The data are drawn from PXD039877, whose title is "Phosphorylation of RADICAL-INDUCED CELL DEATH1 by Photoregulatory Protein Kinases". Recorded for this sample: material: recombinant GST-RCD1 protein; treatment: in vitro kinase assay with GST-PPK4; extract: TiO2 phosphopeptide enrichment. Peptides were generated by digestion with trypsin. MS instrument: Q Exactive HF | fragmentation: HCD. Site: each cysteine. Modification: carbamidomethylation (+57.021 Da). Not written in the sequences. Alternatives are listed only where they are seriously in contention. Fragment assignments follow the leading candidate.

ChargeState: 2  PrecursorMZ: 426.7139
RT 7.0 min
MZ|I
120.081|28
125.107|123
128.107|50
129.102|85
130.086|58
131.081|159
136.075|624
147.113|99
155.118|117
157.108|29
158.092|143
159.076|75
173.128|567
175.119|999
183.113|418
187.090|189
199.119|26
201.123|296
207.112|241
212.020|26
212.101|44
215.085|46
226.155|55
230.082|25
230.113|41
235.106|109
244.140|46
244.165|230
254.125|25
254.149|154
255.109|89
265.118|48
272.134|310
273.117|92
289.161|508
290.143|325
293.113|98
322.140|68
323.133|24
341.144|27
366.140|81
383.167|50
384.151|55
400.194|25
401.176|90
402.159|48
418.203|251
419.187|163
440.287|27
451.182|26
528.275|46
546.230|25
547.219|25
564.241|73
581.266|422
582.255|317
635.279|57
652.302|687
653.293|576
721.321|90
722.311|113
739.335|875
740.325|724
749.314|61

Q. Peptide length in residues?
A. 7 residues long.

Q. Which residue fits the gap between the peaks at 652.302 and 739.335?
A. The step is 87.033; serine (S) has residue mass 87.032 and matches it.

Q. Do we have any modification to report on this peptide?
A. No, none to report.

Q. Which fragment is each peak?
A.
- 175.119: y1 +R
- 289.161: y2 +N
- 418.203: y3 +E
- 581.266: y4 +Y
- 652.302: y5 +A
- 739.335: y6 +S
- 201.123: b2 +LS
- 157.108: y1-H2O
- 158.092: y1-NH3
- 272.134: y2-NH3
- 400.194: y3-H2O
- 401.176: y3-NH3
- 564.241: y4-NH3
- 635.279: y5-NH3
- 721.321: y6-H2O
- 722.311: y6-NH3
- 183.113: b2-H2O
- 254.149: b3-H2O
- 173.128: a2
- 244.165: a3
- 131.081: int(SA-CO)
- 159.076: int(SA)
- 207.112: int(AY-CO)
- 235.106: int(AY)
- 265.118: int(YE-CO)
- 293.113: int(YE)
- 322.140: int(SAY)
- 451.182: int(SAYE)
- 136.075: Imm-Y

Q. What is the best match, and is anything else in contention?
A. LSAYENR, confident, 99%

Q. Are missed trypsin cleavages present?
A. The peptide contains none.

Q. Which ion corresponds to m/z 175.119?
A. m/z 175.119 is labelled y1, which refers to the last residue (R), charge 1+.

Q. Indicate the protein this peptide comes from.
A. Inactive poly [ADP-ribose] polymerase RCD1 (RCD1, Q8RY59), residues 65 to 71; number of other genes with the same peptide: 5.

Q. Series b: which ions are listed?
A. b2.